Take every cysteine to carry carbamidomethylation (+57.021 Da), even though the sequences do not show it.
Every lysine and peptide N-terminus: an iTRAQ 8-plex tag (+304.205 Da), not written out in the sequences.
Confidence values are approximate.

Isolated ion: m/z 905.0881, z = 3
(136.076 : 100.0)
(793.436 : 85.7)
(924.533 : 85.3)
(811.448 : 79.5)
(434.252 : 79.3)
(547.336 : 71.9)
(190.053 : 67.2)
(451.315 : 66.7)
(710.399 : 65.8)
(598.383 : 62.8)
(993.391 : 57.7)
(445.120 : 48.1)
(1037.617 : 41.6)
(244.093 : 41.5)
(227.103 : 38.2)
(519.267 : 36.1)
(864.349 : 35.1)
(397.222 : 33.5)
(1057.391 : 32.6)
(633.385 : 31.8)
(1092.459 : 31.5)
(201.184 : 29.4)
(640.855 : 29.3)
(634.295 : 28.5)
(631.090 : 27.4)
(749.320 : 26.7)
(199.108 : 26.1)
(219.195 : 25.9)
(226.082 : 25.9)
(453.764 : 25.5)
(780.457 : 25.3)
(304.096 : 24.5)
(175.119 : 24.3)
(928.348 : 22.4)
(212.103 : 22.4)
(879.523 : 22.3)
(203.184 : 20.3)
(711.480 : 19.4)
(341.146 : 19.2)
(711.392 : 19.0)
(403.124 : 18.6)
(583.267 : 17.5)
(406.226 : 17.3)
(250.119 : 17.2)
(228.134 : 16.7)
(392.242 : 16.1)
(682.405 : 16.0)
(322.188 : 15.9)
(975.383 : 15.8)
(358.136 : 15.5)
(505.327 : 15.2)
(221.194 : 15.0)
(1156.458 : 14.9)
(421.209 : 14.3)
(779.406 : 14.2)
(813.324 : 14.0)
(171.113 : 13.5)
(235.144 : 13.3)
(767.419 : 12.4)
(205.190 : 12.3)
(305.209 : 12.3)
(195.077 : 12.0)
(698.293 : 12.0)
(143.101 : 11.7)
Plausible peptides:
1) ELYTLLNENYVEDDDNM(ox)FR - near certain, 99%
Elemental formula: C111[13C]7H177N28[15N]O42S; Theoretical neutral mass: 2712.2532 Da; Mass error: -3.9 ppm; Intensity explained: 56%; Cleavages seen: 14 of 18; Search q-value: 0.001; Measured neutral mass: 2712.242 Da; Residues the ladder does not order: N7-Y10, N16-M17
Marked peaks: 136.076 -> Y immonium | 175.119 -> y1 | 226.082 -> internal NE-H2O | 228.134 -> internal LN | 244.093 -> internal NE | 305.209 -> cleaved tag | 322.188 -> y2 | 358.136 -> internal NEN | 434.252 -> b1 | 519.267 -> y4-CH4SO | 547.336 -> b2 | 583.267 -> y4 | 634.295 -> y5-CH4SO | 682.405 -> a3 | 698.293 -> y5 | 710.399 -> b3 | 711.392 -> b3 isotope | 749.320 -> y6-CH4SO | 793.436 -> b4-H2O | 811.448 -> b4 | 813.324 -> y6 | 864.349 -> y7-CH4SO | 924.533 -> b5 | 928.348 -> y7 | 993.391 -> y8-CH4SO | 1037.617 -> b6 | 1057.391 -> y8 | 1092.459 -> y9-CH4SO | 1156.458 -> y9

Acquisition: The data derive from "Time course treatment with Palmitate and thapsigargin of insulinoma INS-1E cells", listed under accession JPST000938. The sample was prepared from Rattus rattus. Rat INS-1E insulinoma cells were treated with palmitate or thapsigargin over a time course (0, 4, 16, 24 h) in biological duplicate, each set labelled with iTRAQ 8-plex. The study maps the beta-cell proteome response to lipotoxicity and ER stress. Conditions of this sample: material: INS-1E insulinoma cells; strain: INS-1E. Proteins were proteolysed with trypsin. Fragmentation: HCD; instrument: LTQ Orbitrap Velos.